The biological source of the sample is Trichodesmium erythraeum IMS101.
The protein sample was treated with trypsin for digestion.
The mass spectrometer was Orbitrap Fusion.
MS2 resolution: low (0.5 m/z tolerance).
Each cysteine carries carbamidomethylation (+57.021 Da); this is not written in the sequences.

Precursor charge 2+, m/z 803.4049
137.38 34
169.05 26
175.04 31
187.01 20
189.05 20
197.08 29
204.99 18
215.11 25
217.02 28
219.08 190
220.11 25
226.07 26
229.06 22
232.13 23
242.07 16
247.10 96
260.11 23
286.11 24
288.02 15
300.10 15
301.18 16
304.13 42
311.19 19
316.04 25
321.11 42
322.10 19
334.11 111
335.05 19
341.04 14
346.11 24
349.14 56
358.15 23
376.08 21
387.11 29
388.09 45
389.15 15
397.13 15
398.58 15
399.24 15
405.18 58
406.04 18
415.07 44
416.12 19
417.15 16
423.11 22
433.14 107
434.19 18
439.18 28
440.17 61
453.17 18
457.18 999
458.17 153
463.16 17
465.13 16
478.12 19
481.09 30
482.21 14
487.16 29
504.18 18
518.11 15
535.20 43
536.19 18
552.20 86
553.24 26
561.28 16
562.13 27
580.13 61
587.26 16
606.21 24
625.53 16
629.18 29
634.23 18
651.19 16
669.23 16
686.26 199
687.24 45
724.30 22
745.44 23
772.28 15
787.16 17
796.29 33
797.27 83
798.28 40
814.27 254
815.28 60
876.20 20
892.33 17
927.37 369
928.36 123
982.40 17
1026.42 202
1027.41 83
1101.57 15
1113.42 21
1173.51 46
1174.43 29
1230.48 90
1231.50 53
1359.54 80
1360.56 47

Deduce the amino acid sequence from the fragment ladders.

Taking the precursor at m/z 803.4049 with its charge of 2+, we get a neutral mass of 1604.795 Da.

y ions read from the C-terminal end; the starting point is water plus a proton (19.018):
y1 175.04: +156.02 = R
y2 232.13: +57.09 = G
y4 457.18: +225.05 = a gap that fits K/Q + P (order open)
y6 629.18: +172.00 = a gap that fits A + T, or D + G (order open)
y7 686.26: +57.08 = G
y8 814.27: +128.01 = K/Q
y9 927.37: +113.10 = L/I
y10 1026.42: +99.05 = V
y11 1173.51: +147.09 = F
y12 1230.48: +56.97 = G
y13 1359.54: +129.06 = E
Gap from the last y ion to MH+: 246.26 = a gap that fits D + M, or F + V, or M(+15.99) + V (order open)

The b series is read from the N-terminus and starts from a proton (1.007):
b2 247.10: +246.09 = a gap that fits D + M, or F + V, or M(+15.99) + V (order open)
b3 376.08: +128.98 = E
b4 433.14: +57.06 = G
b5 580.13: +146.99 = F

So far the sequence reads (246.09 Da)EGFVL(K/Q)G(172.00 Da)(225.05 Da)GR, with masses in place of the unread parts. Leu and Ile weigh the same, so both are written L.

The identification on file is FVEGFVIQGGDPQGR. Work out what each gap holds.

Gap 246.09 -> FV (246.137)
Gap 172.00 -> GD (172.048)
Gap 225.05 -> PQ (225.111)
Its calculated mass is 1604.795 Da, and the precursor gives 1604.795.

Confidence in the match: high
Assigned peaks: [(175.04, "y1+"), (215.11, "y2-NH3+"), (219.08, "a2+"), (229.06, "b2-H2O+"), (232.13, "y2+"), (247.10, "b2+"), (358.15, "b3-H2O+"), (376.08, "b3+"), (405.18, "a4+"), (415.07, "b4-H2O+"), (433.14, "b4+"), (434.19, "b4+ isotope"), (439.18, "y4-H2O+"), (440.17, "y4-NH3+"), (457.18, "y4+"), (458.17, "y4+ isotope"), (552.20, "a5+"), (562.13, "b5-H2O+"), (580.13, "b5+"), (629.18, "y6+"), (686.26, "y7+"), (687.24, "y7+ isotope"), (796.29, "y8-H2O+"), (797.27, "y8-NH3+"), (798.28, "y8-NH3+ isotope"), (814.27, "y8+"), (815.28, "y8+ isotope"), (927.37, "y9+"), (928.36, "y9+ isotope"), (1026.42, "y10+"), (1027.41, "y10+ isotope"), (1173.51, "y11+"), (1174.43, "y11+ isotope"), (1230.48, "y12+"), (1231.50, "y12+ isotope"), (1359.54, "y13+"), (1360.56, "y13+ isotope")]